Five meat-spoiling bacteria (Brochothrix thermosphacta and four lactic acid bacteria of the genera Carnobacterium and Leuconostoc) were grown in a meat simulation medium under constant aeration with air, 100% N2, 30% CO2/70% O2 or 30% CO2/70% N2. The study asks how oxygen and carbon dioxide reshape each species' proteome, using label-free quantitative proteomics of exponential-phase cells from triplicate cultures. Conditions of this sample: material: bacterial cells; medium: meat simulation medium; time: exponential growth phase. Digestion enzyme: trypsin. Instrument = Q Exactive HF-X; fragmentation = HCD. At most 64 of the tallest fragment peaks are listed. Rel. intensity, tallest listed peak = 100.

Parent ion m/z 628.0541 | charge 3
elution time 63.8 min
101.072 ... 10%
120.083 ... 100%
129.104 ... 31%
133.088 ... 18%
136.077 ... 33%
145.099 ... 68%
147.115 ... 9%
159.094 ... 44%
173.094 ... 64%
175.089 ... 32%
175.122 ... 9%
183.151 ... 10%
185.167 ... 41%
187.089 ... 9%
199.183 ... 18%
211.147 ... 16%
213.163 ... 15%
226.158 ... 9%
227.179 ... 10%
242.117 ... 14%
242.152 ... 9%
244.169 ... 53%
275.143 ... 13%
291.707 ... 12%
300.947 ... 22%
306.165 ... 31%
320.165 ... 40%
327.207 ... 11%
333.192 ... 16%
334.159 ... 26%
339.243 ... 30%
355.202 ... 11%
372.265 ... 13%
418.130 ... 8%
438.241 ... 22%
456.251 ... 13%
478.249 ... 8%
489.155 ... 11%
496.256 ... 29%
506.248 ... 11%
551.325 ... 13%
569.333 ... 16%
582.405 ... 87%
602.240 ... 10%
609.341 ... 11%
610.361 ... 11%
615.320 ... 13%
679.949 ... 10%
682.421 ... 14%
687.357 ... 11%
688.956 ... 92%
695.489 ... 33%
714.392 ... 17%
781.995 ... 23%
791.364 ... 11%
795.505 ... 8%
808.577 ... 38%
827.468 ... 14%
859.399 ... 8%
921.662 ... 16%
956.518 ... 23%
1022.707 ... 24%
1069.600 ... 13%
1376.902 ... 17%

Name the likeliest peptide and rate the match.
TAFWPGSLTIILPIKPK
Confidence in the match: confident
Not ruled out: n/a

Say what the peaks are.
- 120.08: imm(F)
- 129.10: y1-H2O
- 145.10: a2
- 147.12: y1
- 159.09: imm(W)
- 173.09: b2
- 183.15: internal LP-CO
- 199.18: internal II-CO
- 211.15: internal LP
- 226.16: y2-H2O
- 227.18: internal II
- 242.12: internal PGS
- 244.17: y2
- 291.71: y5^2+
- 306.17: internal FW-CO
- 320.17: b3
- 334.16: internal FW
- 339.24: internal PIK
- 355.20: internal PGSL
- 372.27: y3
- 456.25: internal PGSLT
- 478.25: a4
- 506.25: b4
- 569.33: internal PGSLTI
- 582.41: y5
- 679.95: y13-H2O^2+
- 688.96: y13^2+
- 695.49: y6
- 782.00: y14^2+
- 808.58: y7
- 921.66: y8
- 1022.71: y9
- 1376.90: y13

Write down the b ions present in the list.
b2, b3 and b4.

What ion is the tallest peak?
Identity of m/z 120.083: imm(F) - the immonium ion of phenylalanine.